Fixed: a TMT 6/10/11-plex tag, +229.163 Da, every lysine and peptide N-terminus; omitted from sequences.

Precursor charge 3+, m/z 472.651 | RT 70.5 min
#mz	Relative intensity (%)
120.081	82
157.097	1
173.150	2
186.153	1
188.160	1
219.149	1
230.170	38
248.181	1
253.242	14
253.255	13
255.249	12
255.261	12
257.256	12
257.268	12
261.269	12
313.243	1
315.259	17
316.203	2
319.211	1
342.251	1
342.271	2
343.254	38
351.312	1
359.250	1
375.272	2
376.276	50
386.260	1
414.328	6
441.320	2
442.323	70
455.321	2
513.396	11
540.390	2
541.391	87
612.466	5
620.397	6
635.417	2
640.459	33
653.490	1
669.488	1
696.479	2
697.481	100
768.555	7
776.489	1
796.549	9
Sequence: IVVVGVFPK (confident, 99%)
Monoisotopic mass: 1414.9318 Da; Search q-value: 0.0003; Protein: Protein disulfide-isomerase (KIW84_052612, A0A9D4WP68); Measured neutral mass: 1414.931 Da; Order not fixed by the main ion series: F7-P8
Peak identities:
120.081,imm F
157.097,int. VG
230.170,intact tag
315.259,a1
343.254,b1
359.250,y1-NH3
376.276,y1
414.328,a2
442.323,b2
455.321,y2-H2O
513.396,a3
541.391,b3
612.466,a4
620.397,y3
640.459,b4
669.488,a5
697.481,b5
768.555,a6
776.489,y5
796.549,b6

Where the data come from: Biological source: Lathyrus oleraceus subsp. oleraceus. Recorded for this sample: material: seed protein isolate. Proteolysis was carried out with trypsin. Instrument | Q Exactive.